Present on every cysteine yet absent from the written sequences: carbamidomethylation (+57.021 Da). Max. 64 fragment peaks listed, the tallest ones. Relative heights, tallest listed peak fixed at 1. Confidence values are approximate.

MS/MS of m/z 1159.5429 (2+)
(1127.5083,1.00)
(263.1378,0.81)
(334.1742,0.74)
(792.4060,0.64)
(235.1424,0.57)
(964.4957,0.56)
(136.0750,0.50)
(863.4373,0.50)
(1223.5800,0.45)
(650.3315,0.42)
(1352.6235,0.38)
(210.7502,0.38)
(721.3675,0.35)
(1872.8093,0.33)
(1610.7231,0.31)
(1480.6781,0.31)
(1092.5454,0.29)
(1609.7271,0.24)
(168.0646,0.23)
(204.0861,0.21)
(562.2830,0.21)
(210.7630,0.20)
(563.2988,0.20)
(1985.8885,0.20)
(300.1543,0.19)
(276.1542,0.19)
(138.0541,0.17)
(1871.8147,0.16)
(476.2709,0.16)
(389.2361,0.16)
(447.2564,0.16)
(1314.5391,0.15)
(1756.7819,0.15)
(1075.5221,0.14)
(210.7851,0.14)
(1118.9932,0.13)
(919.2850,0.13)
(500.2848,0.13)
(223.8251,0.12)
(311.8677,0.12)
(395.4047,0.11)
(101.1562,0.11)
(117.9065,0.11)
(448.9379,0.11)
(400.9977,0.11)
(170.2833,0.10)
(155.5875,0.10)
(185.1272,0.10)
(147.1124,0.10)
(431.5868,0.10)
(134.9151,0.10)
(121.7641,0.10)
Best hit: YVALDFEQEMQTAAASSSLEK
Assignment confidence: 99%
Next best: none
Modified residues: none
Monoisotopic mass: 2317.0784 Da
Mass error: -3.1 ppm
Intensity explained: 68%
Backbone bonds with an ion: 19 of 20
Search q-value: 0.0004
Neutral mass: 2317.071 Da
Order taken from the database: Y1-V2
Peak identities: 147.1124 y1+, 276.1542 y2+, 389.2361 y3+, 476.2709 y4+, 563.2988 y5+, 650.3315 y6+, 721.3675 y7+, 792.4060 y8+, 863.4373 y9+, 964.4957 y10+, 1092.5454 y11+, 1223.5800 y12+, 1352.6235 y13+, 1480.6781 y14+, 1609.7271 y15+, 1756.7819 y16+, 1871.8147 y17+, 263.1378 b2+, 334.1742 b3+, 447.2564 b4+, 562.2830 b5+, 1075.5221 y11-NH3+, 235.1424 a2+, 185.1272 int. AL, 300.1543 int. ALD, 136.0750 imm(Y), 1610.7231 y15+ isotope, 1872.8093 y17+ isotope

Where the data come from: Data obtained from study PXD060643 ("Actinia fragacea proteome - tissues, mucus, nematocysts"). The specimen is from Actinia fragacea. Experimental condition: extract: SDT buffer protein extract, trypsin digest. The enzyme used for digestion was trypsin. Spectra from Q Exactive HF.